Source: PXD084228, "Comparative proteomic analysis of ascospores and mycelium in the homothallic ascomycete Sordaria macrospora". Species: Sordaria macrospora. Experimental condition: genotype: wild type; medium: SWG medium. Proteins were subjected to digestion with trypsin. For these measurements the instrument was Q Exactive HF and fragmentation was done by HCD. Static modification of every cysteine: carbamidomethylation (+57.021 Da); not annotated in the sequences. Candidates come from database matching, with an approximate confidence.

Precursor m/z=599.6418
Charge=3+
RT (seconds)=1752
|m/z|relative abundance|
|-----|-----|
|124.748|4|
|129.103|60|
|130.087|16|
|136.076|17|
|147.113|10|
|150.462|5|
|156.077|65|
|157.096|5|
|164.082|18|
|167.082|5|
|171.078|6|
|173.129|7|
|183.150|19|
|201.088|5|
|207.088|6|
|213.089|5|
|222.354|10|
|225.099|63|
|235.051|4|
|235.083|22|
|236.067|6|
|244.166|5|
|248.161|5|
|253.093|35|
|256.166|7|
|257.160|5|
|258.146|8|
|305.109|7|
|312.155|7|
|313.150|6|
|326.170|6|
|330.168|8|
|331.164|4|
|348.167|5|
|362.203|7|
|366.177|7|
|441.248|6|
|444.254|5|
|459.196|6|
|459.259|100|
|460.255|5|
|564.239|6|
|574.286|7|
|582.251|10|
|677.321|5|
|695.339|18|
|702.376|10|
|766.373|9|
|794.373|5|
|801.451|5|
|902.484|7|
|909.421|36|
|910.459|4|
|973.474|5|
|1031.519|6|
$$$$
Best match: N[Deamidated]HLTDLAETVKDPSQK
Assignment confidence: almost certain, 99%
Other possibilities: nothing close
Molecular formula: C76H125N21O29 | Calculated mass: 1795.8952 Da | Precursor mass error: +4.6 ppm | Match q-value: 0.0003 | Protein's organism: Sordaria macrospora | Measured neutral mass: 1795.904 Da
Ions assigned:
m/z 129.103: y1-H2O+
m/z 130.087: y1-NH3+
m/z 147.113: y1+
m/z 201.088: internal-AE
m/z 213.089: internal-DP
m/z 225.099: a2+
m/z 235.083: b2-H2O+
m/z 236.067: b2-NH3+
m/z 253.093: b2+
m/z 257.160: y2-H2O+
m/z 258.146: y2-NH3+
m/z 312.155: internal-LTD-H2O
m/z 313.150: internal-PSQ
m/z 330.168: internal-LTD
m/z 348.167: b6++
m/z 362.203: y3+
m/z 366.177: b3+
m/z 441.248: y4-H2O+
m/z 459.259: y4+
m/z 564.239: b5-H2O+
m/z 574.286: y5+
m/z 582.251: b5+
m/z 677.321: b6-H2O+
m/z 695.339: b6+
m/z 702.376: y6+
m/z 766.373: b7+
m/z 801.451: y7+
m/z 902.484: y8+
m/z 1031.519: y9+